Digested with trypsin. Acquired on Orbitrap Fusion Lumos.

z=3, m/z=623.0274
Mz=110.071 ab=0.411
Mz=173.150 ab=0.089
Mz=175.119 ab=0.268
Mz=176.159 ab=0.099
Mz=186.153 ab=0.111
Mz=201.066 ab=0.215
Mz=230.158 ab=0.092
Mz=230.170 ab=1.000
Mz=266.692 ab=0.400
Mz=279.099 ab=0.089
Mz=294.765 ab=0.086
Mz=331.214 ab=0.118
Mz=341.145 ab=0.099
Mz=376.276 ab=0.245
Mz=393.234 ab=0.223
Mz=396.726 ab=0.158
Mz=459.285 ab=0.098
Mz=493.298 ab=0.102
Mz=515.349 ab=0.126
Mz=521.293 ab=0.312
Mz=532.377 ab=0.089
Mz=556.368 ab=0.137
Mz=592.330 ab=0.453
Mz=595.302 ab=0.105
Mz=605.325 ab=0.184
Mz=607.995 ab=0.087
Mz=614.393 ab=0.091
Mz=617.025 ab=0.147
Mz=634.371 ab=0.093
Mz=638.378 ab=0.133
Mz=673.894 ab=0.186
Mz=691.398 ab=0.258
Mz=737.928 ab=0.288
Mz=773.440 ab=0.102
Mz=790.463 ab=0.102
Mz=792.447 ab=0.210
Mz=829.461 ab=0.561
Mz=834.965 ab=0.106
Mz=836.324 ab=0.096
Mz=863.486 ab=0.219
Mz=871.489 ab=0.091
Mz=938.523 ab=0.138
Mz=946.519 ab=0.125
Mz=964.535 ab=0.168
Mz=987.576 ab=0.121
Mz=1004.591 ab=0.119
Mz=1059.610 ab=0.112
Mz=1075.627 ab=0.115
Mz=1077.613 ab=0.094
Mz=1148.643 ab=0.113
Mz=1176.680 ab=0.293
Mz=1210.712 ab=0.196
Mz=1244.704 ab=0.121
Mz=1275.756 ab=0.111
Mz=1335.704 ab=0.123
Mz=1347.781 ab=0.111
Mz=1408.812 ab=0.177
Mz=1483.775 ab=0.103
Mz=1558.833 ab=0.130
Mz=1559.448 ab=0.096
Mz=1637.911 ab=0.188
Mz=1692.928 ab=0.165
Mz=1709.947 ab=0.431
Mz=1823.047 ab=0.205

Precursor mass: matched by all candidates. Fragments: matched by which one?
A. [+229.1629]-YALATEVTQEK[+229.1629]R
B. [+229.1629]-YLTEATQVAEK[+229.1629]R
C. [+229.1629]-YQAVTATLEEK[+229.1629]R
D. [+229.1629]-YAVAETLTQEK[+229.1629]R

C, which is [+229.1629]-YQAVTATLEEK[+229.1629]R. b and y ions matched: 8 for A, 8 for B, 21 for C and 9 for D.

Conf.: secure, 99%
Ion assignments: y1+ = 175.119, y2+ = 532.377, y2++ = 266.692, y3++ = 331.214, y4+ = 790.463, y6+ = 1004.591, y7+ = 1075.627, y8+ = 1176.680, y9+ = 1275.756, y9++ = 638.378, y10++ = 673.894, y11++ = 737.928, b1+ = 393.234, b2+ = 521.293, b3+ = 592.330, b4+ = 691.398, b5+ = 792.447, b6+ = 863.486, b7+ = 964.535, b8+ = 1077.613, b10+ = 1335.704, y2-NH3+ = 515.349, y4-NH3+ = 773.440, y6-NH3+ = 987.576, b7-H2O+ = 946.519, b8-H2O+ = 1059.610, a2+ = 493.298, parent-H2O+++ = 617.025, whole tag = 230.170